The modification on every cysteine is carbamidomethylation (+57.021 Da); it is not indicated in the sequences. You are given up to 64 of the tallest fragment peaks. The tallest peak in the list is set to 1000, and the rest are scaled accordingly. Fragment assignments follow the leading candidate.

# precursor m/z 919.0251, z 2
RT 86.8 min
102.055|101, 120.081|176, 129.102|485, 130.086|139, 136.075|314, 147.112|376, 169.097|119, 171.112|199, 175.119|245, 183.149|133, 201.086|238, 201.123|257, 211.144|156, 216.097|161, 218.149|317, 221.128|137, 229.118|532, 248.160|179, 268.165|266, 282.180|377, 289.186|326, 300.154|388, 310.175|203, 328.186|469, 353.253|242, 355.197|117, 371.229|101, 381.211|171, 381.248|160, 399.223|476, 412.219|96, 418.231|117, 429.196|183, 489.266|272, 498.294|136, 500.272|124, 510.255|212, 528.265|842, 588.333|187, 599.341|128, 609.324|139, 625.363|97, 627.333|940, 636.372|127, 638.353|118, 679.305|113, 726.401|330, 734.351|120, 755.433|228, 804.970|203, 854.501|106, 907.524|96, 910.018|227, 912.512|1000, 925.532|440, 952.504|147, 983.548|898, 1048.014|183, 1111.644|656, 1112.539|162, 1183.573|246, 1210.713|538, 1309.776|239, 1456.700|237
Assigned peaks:
y1 +K: 147.112
y2 +A: 218.149
y3 +A: 289.186
y4 +E: 418.231
y5 +A: 489.266
y6 +V: 588.333
y9 +PQV: 912.512
y10 +A: 983.548
y11 +K: 1111.644
y12 +V: 1210.713
y13 +V: 1309.776
y15(2+) +AE: 755.433
y16(2+) +V: 804.970
b2 +EV: 229.118
b3 +V: 328.186
b4 +A: 399.223
b5 +E: 528.265
b6 +V: 627.333
b7 +V: 726.401
b8 +K: 854.501
b9 +A: 925.532
b12(2+) +PQV: 625.363
y1-18: 129.102
y1-17: 130.086
b3-18: 310.175
b4-18: 381.211
b5-18: 510.255
b6-18: 609.324
b9-18: 907.524
a1: 102.055
a2: 201.123
a4: 371.229
a5: 500.272
a6: 599.341
parent-18(2+): 910.018
int. AP: 169.097
int. VA: 171.112
int. AE: 201.086
int. VAE: 300.154
Candidate sequences:
1. EVVAEVVKAPQVVAEAAK, probability 0.99
Error: -0.0 ppm; From protein: H/ACA ribonucleoprotein complex subunit DKC1 (DKC1, O60832); Location: 426-443; Taxon: Homo sapiens; Residues whose order the peaks leave open: E1-V2, P10-V12

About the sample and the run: Organism(s): Homo sapiens. Sample details: method: strong cation exchange fractionation; extract: strong cation exchange peptide fraction; fraction: SCX fraction 4. Digestion of the proteins employed trypsin. MS2 fragmentation method: HCD.